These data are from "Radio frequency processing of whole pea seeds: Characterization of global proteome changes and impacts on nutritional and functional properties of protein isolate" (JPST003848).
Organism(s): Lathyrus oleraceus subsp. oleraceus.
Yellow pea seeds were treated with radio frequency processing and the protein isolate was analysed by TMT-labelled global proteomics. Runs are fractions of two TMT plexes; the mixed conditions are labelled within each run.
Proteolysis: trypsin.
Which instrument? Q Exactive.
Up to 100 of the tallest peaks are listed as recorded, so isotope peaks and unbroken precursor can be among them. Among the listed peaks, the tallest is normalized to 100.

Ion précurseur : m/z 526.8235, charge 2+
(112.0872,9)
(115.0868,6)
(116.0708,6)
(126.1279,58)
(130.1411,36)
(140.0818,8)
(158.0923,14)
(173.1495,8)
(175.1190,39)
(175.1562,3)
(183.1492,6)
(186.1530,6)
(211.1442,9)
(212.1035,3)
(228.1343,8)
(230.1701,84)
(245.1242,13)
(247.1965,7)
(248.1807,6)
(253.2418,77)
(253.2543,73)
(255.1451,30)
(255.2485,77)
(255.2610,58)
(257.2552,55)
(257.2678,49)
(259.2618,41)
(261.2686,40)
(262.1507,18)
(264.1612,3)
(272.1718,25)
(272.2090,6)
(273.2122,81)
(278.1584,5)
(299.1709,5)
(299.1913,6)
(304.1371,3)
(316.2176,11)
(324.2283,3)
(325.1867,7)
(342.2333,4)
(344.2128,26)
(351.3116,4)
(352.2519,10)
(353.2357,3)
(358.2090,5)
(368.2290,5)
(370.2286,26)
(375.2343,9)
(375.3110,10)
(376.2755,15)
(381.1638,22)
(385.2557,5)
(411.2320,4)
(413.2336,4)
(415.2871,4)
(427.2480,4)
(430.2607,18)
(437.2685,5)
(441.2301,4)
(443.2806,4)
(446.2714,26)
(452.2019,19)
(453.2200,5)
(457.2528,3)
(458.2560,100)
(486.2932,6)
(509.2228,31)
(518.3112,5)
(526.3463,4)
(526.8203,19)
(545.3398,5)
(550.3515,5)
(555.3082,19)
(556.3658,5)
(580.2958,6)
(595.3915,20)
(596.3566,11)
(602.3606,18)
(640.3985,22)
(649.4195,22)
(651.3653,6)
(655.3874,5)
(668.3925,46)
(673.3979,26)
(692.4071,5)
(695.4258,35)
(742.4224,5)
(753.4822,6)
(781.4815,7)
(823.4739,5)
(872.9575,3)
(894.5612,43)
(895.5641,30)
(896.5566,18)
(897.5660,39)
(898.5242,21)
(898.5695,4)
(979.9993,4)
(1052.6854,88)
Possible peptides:
1. [TMT6plex]-NNPLLPR: very strong
Calculated monoisotopic mass: 1051.6341 Da
Intensity explained: 32%
Backbone bonds with an ion: 6 of 6
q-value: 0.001
Organism: Pisum sativum
Measured neutral mass: 1051.632 Da
Stretches of unproven order: none
Fragment assignments: 112.0872 is imm R-NH3, 126.1279 is reporter, 130.1411 is reporter, 158.0923 is y1-NH3, 175.1190 is y1, 230.1701 is cleaved tag, 255.1451 is y2-NH3, 272.1718 is y2, 316.2176 is a1, 324.2283 is int PLL, 325.1867 is int NPL, 344.2128 is b1, 368.2290 is y3-NH3, 385.2557 is y3, 430.2607 is a2, 441.2301 is b2-NH3, 458.2560 is b2, 518.3112 is prec-NH3²⁺, 526.8203 is prec²⁺, 555.3082 is b3, 595.3915 is y5, 640.3985 is a4, 651.3653 is b4-NH3, 668.3925 is b4, 692.4071 is y6-NH3, 753.4822 is a5, 781.4815 is b5